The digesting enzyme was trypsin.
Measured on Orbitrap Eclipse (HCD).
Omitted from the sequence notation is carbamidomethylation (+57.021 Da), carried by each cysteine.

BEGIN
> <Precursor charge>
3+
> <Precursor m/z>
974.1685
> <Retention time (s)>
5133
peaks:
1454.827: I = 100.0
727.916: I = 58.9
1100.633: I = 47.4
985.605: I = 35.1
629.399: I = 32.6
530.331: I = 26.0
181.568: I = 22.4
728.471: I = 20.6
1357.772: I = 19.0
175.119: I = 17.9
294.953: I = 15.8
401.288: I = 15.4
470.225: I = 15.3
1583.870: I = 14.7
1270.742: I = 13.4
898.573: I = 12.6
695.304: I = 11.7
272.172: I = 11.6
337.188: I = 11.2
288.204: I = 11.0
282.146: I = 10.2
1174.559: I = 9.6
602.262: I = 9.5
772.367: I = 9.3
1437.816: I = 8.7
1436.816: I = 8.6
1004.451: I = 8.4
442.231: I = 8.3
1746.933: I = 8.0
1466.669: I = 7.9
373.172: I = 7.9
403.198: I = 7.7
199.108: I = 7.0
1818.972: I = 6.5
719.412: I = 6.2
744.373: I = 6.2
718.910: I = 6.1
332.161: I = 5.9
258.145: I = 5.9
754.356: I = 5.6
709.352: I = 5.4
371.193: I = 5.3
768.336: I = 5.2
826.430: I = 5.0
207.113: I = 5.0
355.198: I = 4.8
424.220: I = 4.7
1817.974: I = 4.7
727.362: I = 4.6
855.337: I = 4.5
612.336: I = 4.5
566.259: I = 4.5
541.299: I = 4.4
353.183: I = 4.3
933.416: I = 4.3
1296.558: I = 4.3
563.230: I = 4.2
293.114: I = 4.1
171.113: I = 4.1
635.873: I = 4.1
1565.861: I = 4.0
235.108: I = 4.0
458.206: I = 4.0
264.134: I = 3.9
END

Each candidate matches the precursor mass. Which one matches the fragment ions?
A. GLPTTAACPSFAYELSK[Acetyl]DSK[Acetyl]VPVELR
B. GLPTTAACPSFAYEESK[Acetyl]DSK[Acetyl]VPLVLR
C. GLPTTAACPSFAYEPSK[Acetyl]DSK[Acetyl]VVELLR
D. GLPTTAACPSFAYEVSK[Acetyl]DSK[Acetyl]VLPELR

Candidate C: GLPTTAACPSFAYEPSK[Acetyl]DSK[Acetyl]VVELLR. Ion types: b and y; matched: 13 for A, 13 for B, 23 for C and 13 for D.

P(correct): 0.90
What each peak is:
171.113: b2
175.119: y1
199.108: int. PT
207.113: int. SF-CO
235.108: int. SF
258.145: int. SK[Acetyl]
288.204: y2
293.114: int. YE
332.161: int. PSF
337.188: int. PSK[Acetyl]-H2O
355.198: int. PSK[Acetyl]
371.193: int. PTTA
373.172: int. SK[Acetyl]D
401.288: y3
403.198: int. PSFA
442.231: int. PTTAA
470.225: int. PSK[Acetyl]D
530.331: y4
541.299: b6
566.259: int. PSFAY
602.262: int. PTTAAC
612.336: b7
629.399: y5
635.873: y10(2+)
695.304: int. PSFAYE
718.910: y12-H2O(2+)
719.412: y12-H2O(2+) M+1
727.362: int. PSK[Acetyl]DSK[Acetyl]
727.916: y12(2+)
728.471: y6
744.373: a8
754.356: b8-H2O
772.367: b8
898.573: y7
985.605: y8
1100.633: y9
1174.559: b12
1270.742: y10
1357.772: y11
1436.816: y12-H2O
1437.816: y12-H2O M+1
1454.827: y12
1466.669: b14
1565.861: y13-H2O
1583.870: y13
1746.933: y14
1817.974: y15
1818.972: y15 M+1